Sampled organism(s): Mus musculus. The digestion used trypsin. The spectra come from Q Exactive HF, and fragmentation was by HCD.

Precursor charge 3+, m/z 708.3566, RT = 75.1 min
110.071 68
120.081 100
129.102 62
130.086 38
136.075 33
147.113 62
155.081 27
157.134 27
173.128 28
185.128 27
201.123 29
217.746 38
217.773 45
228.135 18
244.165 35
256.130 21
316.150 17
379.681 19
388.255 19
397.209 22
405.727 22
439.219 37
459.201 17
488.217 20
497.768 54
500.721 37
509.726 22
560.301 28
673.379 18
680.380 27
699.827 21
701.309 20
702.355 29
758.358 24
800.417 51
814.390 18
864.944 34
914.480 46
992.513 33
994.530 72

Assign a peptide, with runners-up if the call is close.
PGTTESGALSLDPSHIGDLQK
Estimated probability: 0.99
Other possibilities: -

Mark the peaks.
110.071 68 immonium H
120.081 100 n/a
129.102 62 y1-H2O
130.086 38 y1-NH3
136.075 33 n/a
147.113 62 y1
155.081 27 b2
157.134 27 n/a
173.128 28 n/a
185.128 27 n/a
201.123 29 n/a
217.746 38 n/a
217.773 45 n/a
228.135 18 a3
244.165 35 n/a
256.130 21 b3
316.150 17 int(SLD)
379.681 19 n/a
388.255 19 y3
397.209 22 y7-NH3²⁺
405.727 22 y7²⁺
439.219 37 n/a
459.201 17 n/a
488.217 20 n/a
497.768 54 y9²⁺
500.721 37 n/a
509.726 22 n/a
560.301 28 y5
673.379 18 n/a
680.380 27 n/a
699.827 21 n/a
701.309 20 b8
702.355 29 p-H2O³⁺
758.358 24 n/a
800.417 51 n/a
814.390 18 b9
864.944 34 n/a
914.480 46 n/a
992.513 33 n/a
994.530 72 y9